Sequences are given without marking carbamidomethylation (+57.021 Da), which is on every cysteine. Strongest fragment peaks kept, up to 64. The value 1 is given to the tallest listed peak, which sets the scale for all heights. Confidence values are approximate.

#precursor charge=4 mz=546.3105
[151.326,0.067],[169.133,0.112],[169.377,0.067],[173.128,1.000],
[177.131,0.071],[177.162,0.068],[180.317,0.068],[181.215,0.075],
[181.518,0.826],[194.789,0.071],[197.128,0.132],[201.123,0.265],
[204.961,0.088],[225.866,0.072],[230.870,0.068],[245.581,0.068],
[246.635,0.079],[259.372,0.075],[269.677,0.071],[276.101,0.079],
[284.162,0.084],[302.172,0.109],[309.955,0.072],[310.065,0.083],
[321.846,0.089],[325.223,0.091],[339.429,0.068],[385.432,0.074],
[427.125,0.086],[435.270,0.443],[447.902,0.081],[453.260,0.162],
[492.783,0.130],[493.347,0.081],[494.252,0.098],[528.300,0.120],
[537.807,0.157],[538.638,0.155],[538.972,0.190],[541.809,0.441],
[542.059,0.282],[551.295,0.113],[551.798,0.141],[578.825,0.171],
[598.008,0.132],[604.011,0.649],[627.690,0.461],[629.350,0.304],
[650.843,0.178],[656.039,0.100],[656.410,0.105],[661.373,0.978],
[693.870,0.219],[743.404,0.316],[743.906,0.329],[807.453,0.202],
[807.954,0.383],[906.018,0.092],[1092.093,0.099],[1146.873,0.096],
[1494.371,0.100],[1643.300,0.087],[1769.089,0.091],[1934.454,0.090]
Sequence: SLTAPVKVETTADGRPLGITR (confidence 99%)
Mods: none; Monoisotopic mass: 2181.2117 Da; Precursor mass error: +0.5 ppm; Share of listed intensity explained: 64%; Cleavages seen: 12 of 20; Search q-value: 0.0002; Protein match: Argonaute-like protein (CHLRE_16g689647v5, A0A2K3CW87); Protein positions: 104-124; Precursor neutral mass: 2181.213 Da; Order not shown by the fragments: S1-L2, P5-V6, G14-R15, P16-R21
Ions assigned:
- int PV-CO, 169.133
- a2+, 173.128
- int PV, 197.128
- b2+, 201.123
- b3-H2O+, 284.162
- b3+, 302.172
- int PVK, 325.223
- y8++, 435.270
- y9++, 492.783
- y10++, 528.300
- y15+++, 538.638
- y15+++ 13C, 538.972
- precursor-H2O++++, 541.809
- precursor-NH3++++, 542.059
- y11++, 578.825
- y17+++, 604.011
- y18+++, 627.690
- y12++, 629.350
- y6+, 656.410
- y19+++, 661.373
- y13++, 693.870
- y14++, 743.404
- y14++ 13C, 743.906
- y15++, 807.453
- y15++ 13C, 807.954

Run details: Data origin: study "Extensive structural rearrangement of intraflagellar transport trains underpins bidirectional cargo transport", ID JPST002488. The sample was obtained from Chlamydomonas reinhardtii. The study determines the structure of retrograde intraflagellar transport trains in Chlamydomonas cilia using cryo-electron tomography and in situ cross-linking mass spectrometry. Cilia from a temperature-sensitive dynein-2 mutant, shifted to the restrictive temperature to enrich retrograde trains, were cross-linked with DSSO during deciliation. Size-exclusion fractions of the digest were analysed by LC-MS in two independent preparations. Conditions of this sample: strain: CC-4422 (dhc1b-3, mt+); genotype: dhc1b-3 temperature-sensitive dynein-2 heavy chain mutant; material: cilia; treatment: 34 °C for 10 hours, in situ DSSO cross-linking; medium: Tris-acetate-phosphate (TAP); extract: DSSO cross-linked peptides, size exclusion chromatography fraction; fraction: SEC C4. Enzyme: trypsin. Measurements were performed with Orbitrap Eclipse as the instrument.